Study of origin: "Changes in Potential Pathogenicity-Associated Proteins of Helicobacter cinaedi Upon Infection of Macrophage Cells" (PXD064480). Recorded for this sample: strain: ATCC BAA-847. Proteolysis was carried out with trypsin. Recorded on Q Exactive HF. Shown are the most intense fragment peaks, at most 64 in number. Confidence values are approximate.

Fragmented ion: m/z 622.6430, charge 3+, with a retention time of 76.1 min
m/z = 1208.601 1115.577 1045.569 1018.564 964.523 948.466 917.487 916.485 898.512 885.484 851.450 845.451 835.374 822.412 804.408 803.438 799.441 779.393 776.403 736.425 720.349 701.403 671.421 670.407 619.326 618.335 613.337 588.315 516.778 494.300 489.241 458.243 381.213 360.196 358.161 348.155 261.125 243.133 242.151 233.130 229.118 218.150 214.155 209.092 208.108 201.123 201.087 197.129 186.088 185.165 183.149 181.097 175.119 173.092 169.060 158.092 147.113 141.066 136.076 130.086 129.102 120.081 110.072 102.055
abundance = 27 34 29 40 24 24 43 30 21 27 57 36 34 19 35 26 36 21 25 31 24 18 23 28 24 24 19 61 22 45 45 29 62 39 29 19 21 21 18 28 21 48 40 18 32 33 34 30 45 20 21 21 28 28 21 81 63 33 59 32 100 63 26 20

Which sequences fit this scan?
NAESQKDELDIEIYAK (99%)

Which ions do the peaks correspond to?
immonium E (102.055) | y_1-18 (129.102) | y_1-17 (130.086) | immonium Y (136.076) | y_1 (147.113) | a_2 (158.092) | b_2-17 (169.060) | b_2 (186.088) | y_2-17 (201.123) | y_2 (218.150) | int(DEL) (358.161) | y_3 (381.213) | y_4 (494.300) | y_6 (736.425) | y_13(2+) (776.403) | y_7 (851.450) | y_10 (1208.601)
Likely interfering peptide: QILGSHIAQAGSLVEANR (3+), giving y_1 (175.119) | b_2 (242.151) | y_3 (360.196) | y_4 (489.241) | y_8 (845.451) | y_9 (916.485) | y_11 (1115.577)